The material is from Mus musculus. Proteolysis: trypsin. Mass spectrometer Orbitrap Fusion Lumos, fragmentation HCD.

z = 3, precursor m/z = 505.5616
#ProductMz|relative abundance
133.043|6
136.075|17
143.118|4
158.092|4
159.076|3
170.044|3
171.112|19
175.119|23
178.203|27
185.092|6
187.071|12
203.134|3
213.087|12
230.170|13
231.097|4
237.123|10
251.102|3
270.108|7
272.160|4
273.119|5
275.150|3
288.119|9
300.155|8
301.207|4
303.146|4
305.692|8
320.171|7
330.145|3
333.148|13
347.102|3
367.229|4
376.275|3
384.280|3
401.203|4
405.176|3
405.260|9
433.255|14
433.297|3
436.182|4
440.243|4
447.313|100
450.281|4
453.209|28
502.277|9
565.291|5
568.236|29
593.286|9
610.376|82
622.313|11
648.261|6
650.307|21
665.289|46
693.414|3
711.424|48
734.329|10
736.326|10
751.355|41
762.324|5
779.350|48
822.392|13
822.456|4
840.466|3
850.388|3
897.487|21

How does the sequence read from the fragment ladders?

The precursor sits at m/z 505.5616 with charge 3+, so the neutral mass is 1513.663 Da.

y series, C-terminal residue first, counted from water plus a proton (19.018):
y1 175.119: +156.101 = R
y3 453.209: +278.090 = possibly D + Y, or F + M, or M + M(+15.99)
y4 568.236: +115.027 = D
y5 665.289: +97.053 = P
y6 736.326: +71.037 = A
Gap between the last y ion and the whole peptide (MH+): 778.34 = an unread stretch

With a proton (1.007) as the starting point, the b ladder from the N-terminus reads:
b2 320.171: +319.164 = possibly R + Y
b3 433.255: +113.084 = L/I
b4 593.286: +160.031 = C(+57.02)
b5 650.307: +57.021 = G
b6 779.350: +129.043 = E
b7 850.388: +71.038 = A

That gives [319.164 Da]LC(cam)GEAPD[278.090 Da]R; these steps do not settle the rest. Any L could be I.

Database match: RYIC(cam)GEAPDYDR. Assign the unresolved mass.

319.164 = RY (calculated 319.164)
278.090 = YD (calculated 278.090)
Total: 1513.662 Da calculated, 1513.663 Da from the precursor.

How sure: 99%
Annotated peaks:
- b6, 779.35
- y5, 665.29
- a6, 751.36
- y4, 568.24
- y3, 453.21
- y1, 175.12
- b5, 650.31
- imm(Y), 136.08
- b3, 433.26
- a7, 822.39
- y5 2+, 333.15
- a5, 622.31
- y6, 736.33
- a3, 405.26
- b4, 593.29
- b2, 320.17
- y5-NH3, 648.26
- imm(C(cam)), 133.04
- a4, 565.29
- b6-NH3, 762.32
- y2-NH3, 273.12
- y1-NH3, 158.09
- y3-NH3, 436.18
- b2-NH3, 303.15
- b7, 850.39
- int. C(cam)GE, 347.10